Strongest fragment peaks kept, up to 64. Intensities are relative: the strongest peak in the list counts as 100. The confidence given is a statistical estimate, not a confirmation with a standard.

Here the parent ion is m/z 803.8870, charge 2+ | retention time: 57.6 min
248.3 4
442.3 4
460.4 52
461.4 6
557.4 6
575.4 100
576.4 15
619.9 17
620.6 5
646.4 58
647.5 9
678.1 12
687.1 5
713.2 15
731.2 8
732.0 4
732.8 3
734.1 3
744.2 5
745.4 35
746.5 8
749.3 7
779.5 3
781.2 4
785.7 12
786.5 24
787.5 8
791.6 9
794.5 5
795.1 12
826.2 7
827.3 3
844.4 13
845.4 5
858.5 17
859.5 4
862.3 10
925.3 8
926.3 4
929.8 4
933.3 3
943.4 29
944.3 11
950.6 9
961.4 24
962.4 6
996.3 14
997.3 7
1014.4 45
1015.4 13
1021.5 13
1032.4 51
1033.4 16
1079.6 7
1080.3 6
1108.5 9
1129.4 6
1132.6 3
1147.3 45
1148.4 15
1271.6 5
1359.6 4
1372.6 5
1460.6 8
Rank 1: SFTYSYLVADPDTK
Estimated confidence: 99%
Modifications: none; Molecular formula: C74H107N15O25; Calculated monoisotopic mass: 1605.7563 Da; Explained intensity: 78%; Bonds covered: 11 of 13; Precursor neutral mass: 1605.759 Da
Labelled peaks:
* 248.3 = y2
* 442.3 = y4-H2O
* 460.4 = y4
* 461.4 = y4 13C
* 557.4 = y5-H2O
* 575.4 = y5
* 576.4 = y5 13C
* 646.4 = y6
* 647.5 = y6 13C
* 678.1 = y12-H2O++
* 731.2 = b6-H2O
* 732.0 = b6-H2O 13C
* 745.4 = y7
* 746.5 = y7 13C
* 749.3 = b6
* 795.1 = precursor-H2O++
* 844.4 = b7-H2O
* 845.4 = b7-H2O 13C
* 858.5 = y8
* 859.5 = y8 13C
* 862.3 = b7
* 943.4 = b8-H2O
* 944.3 = b8-H2O 13C
* 961.4 = b8
* 962.4 = b8 13C
* 1014.4 = b9-H2O
* 1015.4 = b9-H2O 13C
* 1021.5 = y9
* 1032.4 = b9
* 1033.4 = b9 13C
* 1108.5 = y10
* 1129.4 = b10-H2O
* 1147.3 = b10
* 1148.4 = b10 13C
* 1271.6 = y11
* 1359.6 = b12
* 1372.6 = y12
* 1460.6 = b13

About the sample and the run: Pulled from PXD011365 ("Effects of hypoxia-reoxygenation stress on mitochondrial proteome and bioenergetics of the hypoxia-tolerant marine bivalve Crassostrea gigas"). Organism of origin: Magallana gigas. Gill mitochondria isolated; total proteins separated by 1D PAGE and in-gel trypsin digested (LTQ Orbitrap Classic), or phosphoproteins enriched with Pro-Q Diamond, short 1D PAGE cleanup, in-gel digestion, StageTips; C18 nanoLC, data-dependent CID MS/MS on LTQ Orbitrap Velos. Sample conditions: material: gill mitochondria. Digestion enzyme: trypsin. How were the ions fragmented? By CID. Low-resolution MS/MS; allow 0.5 m/z on fragment masses.